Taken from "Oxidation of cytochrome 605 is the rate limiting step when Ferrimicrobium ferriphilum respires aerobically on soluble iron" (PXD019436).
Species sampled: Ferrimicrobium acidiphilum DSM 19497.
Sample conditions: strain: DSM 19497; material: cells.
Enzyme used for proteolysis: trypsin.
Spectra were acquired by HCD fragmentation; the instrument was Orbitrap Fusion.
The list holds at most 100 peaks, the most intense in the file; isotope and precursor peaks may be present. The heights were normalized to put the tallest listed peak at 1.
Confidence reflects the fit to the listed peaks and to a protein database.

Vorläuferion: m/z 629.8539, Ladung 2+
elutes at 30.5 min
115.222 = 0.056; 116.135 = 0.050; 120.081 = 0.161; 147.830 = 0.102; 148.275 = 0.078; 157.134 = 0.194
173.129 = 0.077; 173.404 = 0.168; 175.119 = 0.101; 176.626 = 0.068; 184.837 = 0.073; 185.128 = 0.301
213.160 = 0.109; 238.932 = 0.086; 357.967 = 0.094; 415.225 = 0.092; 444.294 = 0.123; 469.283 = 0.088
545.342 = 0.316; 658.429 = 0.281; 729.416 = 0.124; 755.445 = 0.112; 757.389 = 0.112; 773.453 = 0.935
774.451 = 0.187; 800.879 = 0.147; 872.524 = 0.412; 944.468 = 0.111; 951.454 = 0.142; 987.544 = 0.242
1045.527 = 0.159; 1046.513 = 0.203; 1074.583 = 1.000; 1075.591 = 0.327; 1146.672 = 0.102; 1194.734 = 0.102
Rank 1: LASDVDLTVVAR (99%)
Chemical formula: C54H95N15O19 | Explained intensity: 64% | Protein match: ATP-dependent zinc metalloprotease FtsH (ftsH1, A0A0D8FZ00) | Protein positions: 384-395 | Protein's organism: Ferrimicrobium acidiphilum | Stretches of unproven order: L1-A2, V9-A11
Fragment ions: 1074.583 -> y10 | 773.453 -> y7 | 872.524 -> y8 | 1075.591 -> y10+i | 545.342 -> y5 | 185.128 -> b2 | 658.429 -> y6 | 987.544 -> y9 | 157.134 -> a2 | 774.451 -> y7+i | 444.294 -> y4 | 755.445 -> y7-H2O | 175.119 -> y1